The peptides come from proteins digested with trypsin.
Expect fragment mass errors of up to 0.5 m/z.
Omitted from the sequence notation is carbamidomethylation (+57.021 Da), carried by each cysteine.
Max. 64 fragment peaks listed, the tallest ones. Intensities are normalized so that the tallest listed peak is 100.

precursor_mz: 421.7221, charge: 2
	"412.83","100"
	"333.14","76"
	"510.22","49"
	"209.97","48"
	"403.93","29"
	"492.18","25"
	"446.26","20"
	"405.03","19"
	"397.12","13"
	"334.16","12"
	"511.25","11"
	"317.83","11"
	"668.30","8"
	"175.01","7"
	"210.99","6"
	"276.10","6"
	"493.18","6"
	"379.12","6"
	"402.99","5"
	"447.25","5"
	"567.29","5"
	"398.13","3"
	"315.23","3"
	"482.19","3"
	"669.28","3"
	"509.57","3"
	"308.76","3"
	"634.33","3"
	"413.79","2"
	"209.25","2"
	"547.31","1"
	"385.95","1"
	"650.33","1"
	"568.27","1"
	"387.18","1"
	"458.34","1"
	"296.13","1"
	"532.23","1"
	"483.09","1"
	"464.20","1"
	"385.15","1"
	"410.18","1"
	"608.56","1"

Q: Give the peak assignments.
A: y1 175.01, y3 333.14, y4 446.26, y6 634.33, y6^2+ 317.83, b4 397.12, b5 510.22, b7 668.30, y3-H2O 315.23, b4-H2O 379.12, b5-H2O 492.18, a5 482.19, parent-H2O^2+ 412.83, b4 isotope 398.13, y4 isotope 447.25, b5 isotope 511.25, b7 isotope 669.28

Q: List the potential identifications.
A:
#1 (pyro)-QPTSLTGR (confidence 0.90)

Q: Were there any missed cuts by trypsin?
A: Zero.

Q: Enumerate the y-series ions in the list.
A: y1, y3, y4 and y6.

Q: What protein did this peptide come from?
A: NSG17 protein (NSG17, Q65Z16), residues 2 to 9.